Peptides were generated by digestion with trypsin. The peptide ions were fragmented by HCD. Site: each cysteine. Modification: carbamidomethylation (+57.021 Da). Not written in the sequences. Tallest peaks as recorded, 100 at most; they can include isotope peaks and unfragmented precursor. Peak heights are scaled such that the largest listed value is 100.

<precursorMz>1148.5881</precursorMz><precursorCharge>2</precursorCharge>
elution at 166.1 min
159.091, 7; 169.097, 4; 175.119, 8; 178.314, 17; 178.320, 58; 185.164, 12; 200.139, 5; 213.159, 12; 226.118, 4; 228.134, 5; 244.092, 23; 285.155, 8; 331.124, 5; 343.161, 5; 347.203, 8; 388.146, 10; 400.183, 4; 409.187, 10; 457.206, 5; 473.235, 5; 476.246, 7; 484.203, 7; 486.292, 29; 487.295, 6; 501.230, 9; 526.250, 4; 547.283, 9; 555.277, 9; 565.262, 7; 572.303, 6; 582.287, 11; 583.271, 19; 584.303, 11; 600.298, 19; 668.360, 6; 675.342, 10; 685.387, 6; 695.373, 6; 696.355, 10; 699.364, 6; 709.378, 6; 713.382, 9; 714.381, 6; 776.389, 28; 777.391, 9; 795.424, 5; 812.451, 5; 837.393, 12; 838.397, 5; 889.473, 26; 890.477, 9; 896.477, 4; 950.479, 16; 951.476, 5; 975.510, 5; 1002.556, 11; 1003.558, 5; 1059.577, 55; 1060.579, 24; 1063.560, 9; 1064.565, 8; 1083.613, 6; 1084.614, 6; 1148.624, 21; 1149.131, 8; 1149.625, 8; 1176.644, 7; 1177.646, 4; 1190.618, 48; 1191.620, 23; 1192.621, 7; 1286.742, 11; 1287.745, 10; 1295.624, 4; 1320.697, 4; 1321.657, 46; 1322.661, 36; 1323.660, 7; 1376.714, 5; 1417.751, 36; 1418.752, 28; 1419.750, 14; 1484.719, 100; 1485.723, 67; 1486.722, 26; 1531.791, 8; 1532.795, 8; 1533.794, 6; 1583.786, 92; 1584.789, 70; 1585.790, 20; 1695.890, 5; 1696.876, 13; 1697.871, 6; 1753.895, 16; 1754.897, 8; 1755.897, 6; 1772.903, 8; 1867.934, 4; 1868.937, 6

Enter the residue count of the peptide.
It has 21 residues.

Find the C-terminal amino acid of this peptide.
It is arginine (R).

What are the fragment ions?
175.119 → y1 +R
347.203 → y3 +AT
476.246 → y4 +E
547.283 → y5 +A
675.342 → y6 +Q
776.389 → y7 +T
889.473 → y8 +L
1002.556 → y9 +L
1059.577 → y10 +G
1190.618 → y11 +M
1321.657 → y12 +M
1484.719 → y13 +Y
1583.786 → y14 +V
1696.876 → y15 +I
1753.895 → y16 +G
1867.934 → y17 +N
213.159 → b2 +IV
600.298 → b6
713.382 → b7 +I
812.451 → b8 +V
975.510 → b9 +Y
526.250 → b5-NH3
582.287 → b6-H2O
583.271 → b6-NH3
695.373 → b7-H2O
696.355 → b7-NH3
795.424 → b8-NH3
185.164 → a2
572.303 → a6
685.387 → a7
285.155 → NGI internal
331.124 → TDN internal
388.146 → TDNG internal
400.183 → DNGI internal
714.381 → b7 iso1
777.391 → y7 iso1
890.477 → y8 iso1
1003.558 → y9 iso1
1060.579 → y10 iso1
1191.620 → y11 iso1
1192.621 → y11 iso2
1322.661 → y12 iso1
1323.660 → y12 iso2
1485.723 → y13 iso1
1486.722 → y13 iso2
1584.789 → y14 iso1
1585.790 → y14 iso2
1697.871 → y15 iso1
1754.897 → y16 iso1
1755.897 → y16 iso2
1868.937 → y17 iso1

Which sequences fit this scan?
IVTDNGIVYMMGLLTQAEATR
Probability: 0.99

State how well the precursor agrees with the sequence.
The calculated m/z is 1148.5874, so the error is +0.6 ppm.

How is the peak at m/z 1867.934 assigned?
m/z 1867.934, ion y17, the last 17 residues (NGIVYMMGLLTQAEATR), charge 1+.

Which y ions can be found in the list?
y1, y3, y4, y5, y6, y7, y8, y9, y10, y11, y12, y13, y14, y15, y16 and y17.

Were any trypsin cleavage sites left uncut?
None present.